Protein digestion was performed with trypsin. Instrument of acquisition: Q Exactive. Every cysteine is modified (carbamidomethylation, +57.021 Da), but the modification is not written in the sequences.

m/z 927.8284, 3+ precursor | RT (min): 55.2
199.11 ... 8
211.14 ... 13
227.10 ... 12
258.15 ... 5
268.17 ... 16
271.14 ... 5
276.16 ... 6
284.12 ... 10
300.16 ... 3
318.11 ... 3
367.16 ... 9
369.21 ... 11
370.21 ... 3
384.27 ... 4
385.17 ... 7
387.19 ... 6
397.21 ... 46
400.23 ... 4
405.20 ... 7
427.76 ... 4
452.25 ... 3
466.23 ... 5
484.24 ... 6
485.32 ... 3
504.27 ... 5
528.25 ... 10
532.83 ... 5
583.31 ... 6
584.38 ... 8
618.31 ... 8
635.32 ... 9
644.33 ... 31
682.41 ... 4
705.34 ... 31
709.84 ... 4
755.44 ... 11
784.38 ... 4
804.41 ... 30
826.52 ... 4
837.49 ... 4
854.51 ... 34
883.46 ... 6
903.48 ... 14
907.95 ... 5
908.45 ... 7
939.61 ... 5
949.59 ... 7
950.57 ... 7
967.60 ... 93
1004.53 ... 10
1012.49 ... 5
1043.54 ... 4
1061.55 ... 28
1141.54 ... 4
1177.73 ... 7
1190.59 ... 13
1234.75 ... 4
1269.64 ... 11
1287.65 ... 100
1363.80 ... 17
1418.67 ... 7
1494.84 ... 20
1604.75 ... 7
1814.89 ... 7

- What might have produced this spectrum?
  {"KAALTVGNVLPLGEMPEGTVVSNVEEK": "99%"}

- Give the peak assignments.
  {"199.11": "internal PE-CO", "211.14": "internal LP", "227.10": "internal PE", "258.15": "y2-H2O", "268.17": "internal PLG", "271.14": "internal VGN", "276.16": "y2", "284.12": "internal PEG", "300.16": "internal LGE", "318.11": "internal GEM", "370.21": "internal VGNV", "385.17": "internal PEGT", "387.19": "y3-H2O", "397.21": "internal PLGE", "405.20": "y3", "427.76": "b9^2", "484.24": "internal PEGTV", "504.27": "y4", "528.25": "internal PLGEM", "532.83": "b11^2", "583.31": "internal PEGTVV", "584.38": "b6", "618.31": "y5", "635.32": "y12-H2O^2", "644.33": "y12^2", "682.41": "b14^2", "705.34": "y6", "709.84": "y13^2", "755.44": "b8", "804.41": "y7", "826.52": "a9", "837.49": "b9-NH3", "854.51": "b9", "903.48": "y8", "907.95": "y17^2", "908.45": "y17^2 M+1", "939.61": "a10", "949.59": "b10-H2O", "950.57": "b10-NH3", "967.60": "b10", "1004.53": "y9", "1043.54": "y10-H2O", "1061.55": "y10", "1177.73": "b12", "1190.59": "y11", "1234.75": "b13", "1269.64": "y12-H2O", "1287.65": "y12", "1363.80": "b14", "1494.84": "b15", "1604.75": "y15", "1814.89": "y17"}

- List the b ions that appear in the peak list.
  b6, b8, b9, b10, b11, b12, b13, b14 and b15.

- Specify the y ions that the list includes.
  y2, y3, y4, y5, y6, y7, y8, y9, y10, y11, y12, y13, y15 and y17.

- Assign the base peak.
  What appears at m/z 1287.65 is y12, namely the last 12 residues (PEGTVVSNVEEK), charge 1+.

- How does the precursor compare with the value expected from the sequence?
  Error +0.1 ppm vs. calculated m/z 927.8283.